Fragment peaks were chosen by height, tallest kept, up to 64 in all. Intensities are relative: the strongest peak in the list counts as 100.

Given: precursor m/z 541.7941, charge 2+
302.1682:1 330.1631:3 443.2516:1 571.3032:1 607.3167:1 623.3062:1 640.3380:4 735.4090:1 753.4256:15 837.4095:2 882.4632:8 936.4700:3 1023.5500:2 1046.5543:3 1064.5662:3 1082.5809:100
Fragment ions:
m/z 640.3380: y5
m/z 753.4256: y6
m/z 882.4632: y7
m/z 330.1631: b2
m/z 443.2516: b3
m/z 571.3032: b4
m/z 837.4095: b6
m/z 936.4700: b7
m/z 623.3062: y5-NH3
m/z 735.4090: y6-H2O
m/z 302.1682: a2
m/z 1082.5809: precursor
Call: K[Lactyl]EIQEHVK - 75%
Measured neutral mass: 1081.574 Da

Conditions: The sample originates from Mus musculus. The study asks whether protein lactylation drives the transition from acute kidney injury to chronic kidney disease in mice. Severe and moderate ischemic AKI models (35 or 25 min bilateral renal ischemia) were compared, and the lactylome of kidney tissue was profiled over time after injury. The sample: material: kidney. Proteolytic enzyme: trypsin. Instrument of acquisition: timsTOF Pro. Processing: isotope clusters collapsed and converted to charge 1; other peaks left as measured.